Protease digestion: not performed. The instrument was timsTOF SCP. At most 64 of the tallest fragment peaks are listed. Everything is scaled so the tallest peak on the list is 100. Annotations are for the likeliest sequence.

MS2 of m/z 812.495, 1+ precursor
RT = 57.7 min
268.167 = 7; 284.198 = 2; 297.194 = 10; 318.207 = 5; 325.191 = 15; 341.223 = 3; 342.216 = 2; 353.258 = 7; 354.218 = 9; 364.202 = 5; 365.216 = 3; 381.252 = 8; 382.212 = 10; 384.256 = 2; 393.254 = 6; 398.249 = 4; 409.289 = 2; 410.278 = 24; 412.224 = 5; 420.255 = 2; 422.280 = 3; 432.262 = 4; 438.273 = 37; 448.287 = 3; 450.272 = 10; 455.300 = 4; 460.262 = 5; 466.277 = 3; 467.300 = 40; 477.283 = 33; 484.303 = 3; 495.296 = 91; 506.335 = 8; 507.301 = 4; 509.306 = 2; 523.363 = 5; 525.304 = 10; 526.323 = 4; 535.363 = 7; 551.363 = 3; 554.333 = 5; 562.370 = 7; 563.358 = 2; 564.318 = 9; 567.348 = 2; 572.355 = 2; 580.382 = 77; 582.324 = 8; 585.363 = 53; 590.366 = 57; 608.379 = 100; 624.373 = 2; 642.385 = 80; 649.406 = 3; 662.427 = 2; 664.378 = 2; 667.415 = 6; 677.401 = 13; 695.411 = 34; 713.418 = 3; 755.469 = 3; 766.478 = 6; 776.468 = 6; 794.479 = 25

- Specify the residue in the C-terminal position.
  V, that is, valine.

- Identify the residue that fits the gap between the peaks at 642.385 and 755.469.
  The residue matching the gap of 113.084 is leucine or isoleucine (L/I), residue mass 113.084.

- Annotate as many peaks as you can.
  318.207 -> y3 +ISV, 585.363 -> y6 +PGL, 642.385 -> y7 +G, 755.469 -> y8 +L, 325.191 -> b4, 382.212 -> b5 +G, 495.296 -> b6 +L, 608.379 -> b7 +I, 695.411 -> b8 +S, 567.348 -> y6-H2O, 624.373 -> y7-H2O, 364.202 -> b5-H2O, 477.283 -> b6-H2O, 590.366 -> b7-H2O, 677.401 -> b8-H2O, 297.194 -> a4, 354.218 -> a5, 467.300 -> a6, 580.382 -> a7, 667.415 -> a8, 794.479 -> precursor-H2O, 268.167 -> internal LGP, 284.198 -> internal GLI, 381.252 -> internal PGLI

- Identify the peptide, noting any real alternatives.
  GLGPGLISV 0.98